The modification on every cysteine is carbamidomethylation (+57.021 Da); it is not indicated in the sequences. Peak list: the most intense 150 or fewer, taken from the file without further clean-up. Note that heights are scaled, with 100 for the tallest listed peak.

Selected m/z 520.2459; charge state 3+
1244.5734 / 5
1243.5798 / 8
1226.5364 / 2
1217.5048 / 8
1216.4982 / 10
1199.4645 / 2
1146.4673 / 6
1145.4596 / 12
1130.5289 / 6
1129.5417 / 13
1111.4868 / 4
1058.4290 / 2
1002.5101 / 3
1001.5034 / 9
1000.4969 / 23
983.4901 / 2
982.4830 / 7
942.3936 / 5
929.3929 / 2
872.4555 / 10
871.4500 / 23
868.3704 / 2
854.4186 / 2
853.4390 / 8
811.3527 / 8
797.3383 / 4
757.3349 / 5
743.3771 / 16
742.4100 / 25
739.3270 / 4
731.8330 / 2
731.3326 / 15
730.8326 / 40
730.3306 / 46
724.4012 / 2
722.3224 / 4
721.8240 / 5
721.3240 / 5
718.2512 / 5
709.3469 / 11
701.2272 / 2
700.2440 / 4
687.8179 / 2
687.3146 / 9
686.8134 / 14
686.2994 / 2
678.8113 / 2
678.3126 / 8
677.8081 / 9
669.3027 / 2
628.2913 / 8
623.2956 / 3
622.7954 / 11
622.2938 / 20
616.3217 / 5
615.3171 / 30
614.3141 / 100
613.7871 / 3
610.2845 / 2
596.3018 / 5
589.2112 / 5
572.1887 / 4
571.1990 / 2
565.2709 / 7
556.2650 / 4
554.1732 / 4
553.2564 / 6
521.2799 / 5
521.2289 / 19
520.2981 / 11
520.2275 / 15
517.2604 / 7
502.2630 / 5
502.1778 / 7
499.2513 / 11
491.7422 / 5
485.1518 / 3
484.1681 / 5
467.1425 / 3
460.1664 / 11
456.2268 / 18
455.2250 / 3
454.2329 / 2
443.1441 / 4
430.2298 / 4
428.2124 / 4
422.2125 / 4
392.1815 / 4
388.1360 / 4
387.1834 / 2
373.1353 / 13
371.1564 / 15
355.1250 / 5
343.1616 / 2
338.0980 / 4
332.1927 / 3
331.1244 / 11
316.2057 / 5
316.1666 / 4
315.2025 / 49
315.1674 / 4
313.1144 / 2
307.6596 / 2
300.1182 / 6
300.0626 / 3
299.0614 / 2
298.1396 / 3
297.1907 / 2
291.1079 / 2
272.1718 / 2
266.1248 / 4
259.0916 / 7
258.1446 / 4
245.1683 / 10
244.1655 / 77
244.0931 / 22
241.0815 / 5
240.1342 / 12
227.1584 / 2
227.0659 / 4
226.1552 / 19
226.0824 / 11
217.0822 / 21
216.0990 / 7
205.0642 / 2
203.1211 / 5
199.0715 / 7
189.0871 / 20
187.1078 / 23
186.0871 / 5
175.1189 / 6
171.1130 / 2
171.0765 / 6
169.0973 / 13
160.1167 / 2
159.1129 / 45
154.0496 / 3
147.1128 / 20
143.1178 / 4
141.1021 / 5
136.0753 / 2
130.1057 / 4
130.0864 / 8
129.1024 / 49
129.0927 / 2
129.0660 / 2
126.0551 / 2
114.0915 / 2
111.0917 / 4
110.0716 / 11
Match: VSENEEEKPSDAPK - 99%
Error: +0.0 ppm; Matched intensity: 75%; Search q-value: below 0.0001; Neutral mass: 1557.716 Da; Stretches of unproven order: none
Marked peaks: 129.1024: y(1)-H2O, 130.0864: y(1)-NH3, 130.1057: y(1)-H2O isotope, 147.1128: y(1), 159.1129: a(2), 160.1167: a(2) isotope, 169.0973: b(2)-H2O, 187.1078: b(2), 189.0871: internal SE-CO, 199.0715: internal SE-H2O, 216.0990: internal EN-CO, 217.0822: internal SE, 226.0824: internal EN-H2O, 226.1552: y(2)-H2O, 227.1584: y(2)-H2O isotope, 240.1342: internal EK-H2O, 241.0815: internal EE-H2O, 244.0931: internal EN, 244.1655: y(2), 245.1683: y(2) isotope, 258.1446: internal EK, 259.0916: internal EE, 297.1907: y(3)-H2O, 298.1396: b(3)-H2O, 300.1182: internal PSD, 307.6596: y(6)^2+, 313.1144: internal SEN-H2O, 315.2025: y(3), 316.2057: y(3) isotope, 331.1244: internal SEN, 355.1250: internal ENE-H2O, 371.1564: internal PSDA, 373.1353: internal ENE, 388.1360: internal EEE, 428.2124: internal KPSD, 430.2298: y(4), 460.1664: internal SENE, 491.7422: y(9)-H2O^2+, 499.2513: y(5)-H2O, 502.1778: internal ENEE, 517.2604: y(5), 556.2650: y(10)-H2O^2+, 565.2709: y(10)^2+, 596.3018: y(6)-H2O, 614.3141: y(6), 615.3171: y(6) isotope, 616.3217: y(6) 2nd isotope, 622.2938: y(11)^2+, 622.7954: y(11)^2+ isotope, 623.2956: y(11)^2+ 2nd isotope, 677.8081: y(12)-H2O^2+, 678.3126: y(12)-H2O^2+ isotope, 678.8113: y(12)-H2O^2+ 2nd isotope, 686.8134: y(12)^2+, 687.3146: y(12)^2+ isotope, 687.8179: y(12)^2+ 2nd isotope, 721.3240: y(13)-H2O^2+, 721.8240: y(13)-H2O^2+ isotope, 722.3224: y(13)-H2O^2+ 2nd isotope, 724.4012: y(7)-H2O, 730.3306: y(13)^2+, 730.8326: y(13)^2+ isotope, 731.3326: y(13)^2+ 2nd isotope, 731.8330: y(13)^2+ 3rd isotope, 742.4100: y(7), 853.4390: y(8)-H2O, 854.4186: y(8)-NH3, 871.4500: y(8), 872.4555: y(8) isotope, 982.4830: y(9)-H2O, 983.4901: y(9)-H2O isotope, 1000.4969: y(9), 1001.5034: y(9) isotope, 1002.5101: y(9) 2nd isotope, 1111.4868: b(10)-H2O, 1129.5417: y(10), 1243.5798: y(11), 1244.5734: y(11) isotope

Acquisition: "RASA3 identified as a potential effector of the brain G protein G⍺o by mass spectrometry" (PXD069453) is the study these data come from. The analysed material came from Mus musculus. Experimental condition: material: whole brain lysate immunoprecipitate; treatment: anti-Gαo IP, GDP; dose: 100 µM nucleotide; extract: gel plug in-gel tryptic digest. Enzymatic digestion was performed using trypsin. Run on Q Exactive Plus, fragmented with HCD.